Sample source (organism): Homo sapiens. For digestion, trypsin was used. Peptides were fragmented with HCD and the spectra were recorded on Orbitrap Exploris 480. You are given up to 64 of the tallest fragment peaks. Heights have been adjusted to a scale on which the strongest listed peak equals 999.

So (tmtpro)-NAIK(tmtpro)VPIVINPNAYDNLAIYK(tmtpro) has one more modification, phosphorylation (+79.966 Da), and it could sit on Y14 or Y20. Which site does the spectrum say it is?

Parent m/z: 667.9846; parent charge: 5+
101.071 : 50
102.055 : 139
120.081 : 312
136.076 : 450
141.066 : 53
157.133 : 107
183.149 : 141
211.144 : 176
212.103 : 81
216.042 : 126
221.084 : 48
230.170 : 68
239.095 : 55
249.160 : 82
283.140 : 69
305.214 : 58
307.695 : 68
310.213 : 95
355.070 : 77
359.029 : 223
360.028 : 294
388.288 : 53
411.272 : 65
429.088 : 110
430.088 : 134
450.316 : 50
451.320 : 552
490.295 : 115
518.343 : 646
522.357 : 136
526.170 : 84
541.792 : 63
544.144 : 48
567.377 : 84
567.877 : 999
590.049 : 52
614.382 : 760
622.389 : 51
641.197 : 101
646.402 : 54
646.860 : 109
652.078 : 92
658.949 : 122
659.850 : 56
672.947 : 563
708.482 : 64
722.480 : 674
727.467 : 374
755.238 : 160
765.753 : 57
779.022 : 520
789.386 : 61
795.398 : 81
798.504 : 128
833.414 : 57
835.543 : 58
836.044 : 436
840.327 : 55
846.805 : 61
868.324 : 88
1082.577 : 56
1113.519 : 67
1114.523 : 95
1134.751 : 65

The site of modification is Y14; the peptide is (tmtpro)-NAIK(tmtpro)VPIVINPNAY(ph)DNLAIYK(tmtpro). Fits Y14, not Y20: y2 at 614.382, y3 at 727.467 and y4 at 798.504.

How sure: secure
Ion assignments: Y immonium at 136.076, int(PI-CO) at 183.149, int(PI) at 211.144, int(NP) at 212.103, Y(ph) immonium at 216.042, int(PNA) at 283.140, cleaved tag at 305.214, y2++ at 307.695, int(VPI) at 310.213, y1 at 451.320, b2 at 490.295, b4++ at 518.343, int(PNAY(ph)) at 526.170, int(NAY(ph)D) at 544.144, b5++ at 567.877, y2 at 614.382, int(PNAY(ph)D) at 641.197, b7++ at 672.947, b8++ at 722.480, y3 at 727.467, int(PNAY(ph)DN) at 755.238, b9++ at 779.022, y4 at 798.504, y11++ at 833.414, b10++ at 836.044, b5 at 1134.751